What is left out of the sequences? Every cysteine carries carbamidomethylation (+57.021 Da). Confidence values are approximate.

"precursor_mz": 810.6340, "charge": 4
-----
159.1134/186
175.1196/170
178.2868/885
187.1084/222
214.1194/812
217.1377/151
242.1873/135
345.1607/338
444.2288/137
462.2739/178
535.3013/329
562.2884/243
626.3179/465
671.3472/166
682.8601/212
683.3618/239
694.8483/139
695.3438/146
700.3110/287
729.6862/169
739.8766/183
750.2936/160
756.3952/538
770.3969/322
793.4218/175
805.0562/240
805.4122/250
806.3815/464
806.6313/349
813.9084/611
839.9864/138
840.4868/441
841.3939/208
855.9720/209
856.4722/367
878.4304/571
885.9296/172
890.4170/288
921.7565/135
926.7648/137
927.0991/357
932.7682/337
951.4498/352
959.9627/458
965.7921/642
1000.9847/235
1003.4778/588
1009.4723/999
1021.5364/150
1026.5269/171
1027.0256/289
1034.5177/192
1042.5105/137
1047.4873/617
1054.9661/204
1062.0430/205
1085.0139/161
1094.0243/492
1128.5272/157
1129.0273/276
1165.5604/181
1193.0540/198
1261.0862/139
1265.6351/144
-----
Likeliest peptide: VNMVQFHQSYSYEDFIQGYRPN[+0.9840]GVGFR [0.90]
Formula: C147H207N39O43S; Theoretical neutral mass: 3238.4931 Da; Mass error: +4.3 ppm; Backbone bonds with an ion: 17 of 26; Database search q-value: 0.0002; Source protein: Type IV methyl-directed restriction enzyme EcoKMcrB subunit (mcrB, P15005); Species: Escherichia coli; Residues the ladder does not order: Q5-F6, H7-Q8, G18-N22, G23-F26
Assigned peaks:
-----
159.1134/186 ?
175.1196/170 y_1
178.2868/885 ?
187.1084/222 ?
214.1194/812 b_2
217.1377/151 ?
242.1873/135 ?
345.1607/338 b_3
444.2288/137 b_4
462.2739/178 ?
535.3013/329 y_5
562.2884/243 y_10^2+
626.3179/465 y_11^2+
671.3472/166 ?
682.8601/212 y_12^2+
683.3618/239 y_12^2+ isotope
694.8483/139 ?
695.3438/146 ?
700.3110/287 ?
729.6862/169 ?
739.8766/183 ?
750.2936/160 ?
756.3952/538 y_13^2+
770.3969/322 ?
793.4218/175 ?
805.0562/240 ?
805.4122/250 ?
806.3815/464 parent-NH3^4+
806.6313/349 parent-NH3^4+ isotope
813.9084/611 y_14^2+
839.9864/138 ?
840.4868/441 ?
841.3939/208 ?
855.9720/209 ?
856.4722/367 ?
878.4304/571 y_15^2+
885.9296/172 ?
890.4170/288 ?
921.7565/135 ?
926.7648/137 ?
927.0991/357 ?
932.7682/337 y_23^3+
951.4498/352 y_16-NH3^2+
959.9627/458 y_16^2+
965.7921/642 y_24^3+
1000.9847/235 ?
1003.4778/588 y_17^2+
1009.4723/999 y_25^3+
1021.5364/150 ?
1026.5269/171 ?
1027.0256/289 ?
1034.5177/192 ?
1042.5105/137 ?
1047.4873/617 y_26^3+
1054.9661/204 ?
1062.0430/205 ?
1085.0139/161 y_18^2+
1094.0243/492 ?
1128.5272/157 y_19^2+
1129.0273/276 y_19^2+ isotope
1165.5604/181 ?
1193.0540/198 ?
1261.0862/139 y_21^2+
1265.6351/144 ?
-----

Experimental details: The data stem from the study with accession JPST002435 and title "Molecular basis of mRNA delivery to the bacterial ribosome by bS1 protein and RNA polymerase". Derived from Escherichia coli. Conditions of this sample: fraction: peptide SEC fraction 8. Protease: trypsin. Run on Orbitrap Fusion Lumos, fragmented with HCD.